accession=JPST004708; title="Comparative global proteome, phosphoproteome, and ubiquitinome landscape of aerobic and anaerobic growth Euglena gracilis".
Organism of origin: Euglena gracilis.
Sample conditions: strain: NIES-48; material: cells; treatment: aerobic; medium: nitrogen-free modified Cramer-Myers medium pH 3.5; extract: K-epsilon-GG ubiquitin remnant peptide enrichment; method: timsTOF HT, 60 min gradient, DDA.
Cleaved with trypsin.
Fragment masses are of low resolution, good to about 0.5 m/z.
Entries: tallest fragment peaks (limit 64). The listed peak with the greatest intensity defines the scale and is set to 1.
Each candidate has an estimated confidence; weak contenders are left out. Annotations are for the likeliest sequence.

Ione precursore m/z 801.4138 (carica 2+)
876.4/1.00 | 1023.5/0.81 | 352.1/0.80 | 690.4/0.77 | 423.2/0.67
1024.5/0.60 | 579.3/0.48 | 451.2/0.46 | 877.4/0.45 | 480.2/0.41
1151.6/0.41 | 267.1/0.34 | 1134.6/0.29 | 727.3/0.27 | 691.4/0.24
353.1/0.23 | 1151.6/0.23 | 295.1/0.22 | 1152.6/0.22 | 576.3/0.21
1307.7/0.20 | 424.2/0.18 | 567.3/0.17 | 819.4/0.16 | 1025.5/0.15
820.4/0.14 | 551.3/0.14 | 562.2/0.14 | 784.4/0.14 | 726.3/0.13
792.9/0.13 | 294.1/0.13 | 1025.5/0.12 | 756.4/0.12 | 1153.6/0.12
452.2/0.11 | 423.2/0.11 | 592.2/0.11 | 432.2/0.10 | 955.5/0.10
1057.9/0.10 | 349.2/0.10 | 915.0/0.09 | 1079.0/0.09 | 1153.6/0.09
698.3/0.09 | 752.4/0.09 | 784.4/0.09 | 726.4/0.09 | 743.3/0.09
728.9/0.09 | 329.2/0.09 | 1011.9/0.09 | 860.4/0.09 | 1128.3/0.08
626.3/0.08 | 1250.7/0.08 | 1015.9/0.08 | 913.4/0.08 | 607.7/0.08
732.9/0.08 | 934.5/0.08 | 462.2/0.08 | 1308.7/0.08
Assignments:
ion	m/z
a(2)	267.1
y(2)	294.1
b(2)	295.1
b(3)	352.1
b(3) isotope	353.1
a(4)	423.2
b(4)	451.2
b(4) isotope	452.2
y(3)-H2O	462.2
y(3)	480.2
a(5)	551.3
b(5)-NH3	562.2
y(4)-NH3 or y(9)++	576.3
b(5)	579.3
y(5)	690.4
y(5) isotope	691.4
a(6)	698.3
b(6)	726.3
y(6)	819.4
y(7)	876.4
y(7) isotope	877.4
y(8)	1023.5
y(8) isotope	1024.5
y(9)-NH3	1134.6
y(9)	1151.6
y(10)	1250.7
y(11)	1307.7
Peptide call: FFGVQFGEPIWFK (high)
Mods: none
Chemical formula: C83H108N16O17
Precursor error: +3.3 ppm
Cleavages seen: 9 of 12
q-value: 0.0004
Stretches of unproven order: P9-I10, F12-K13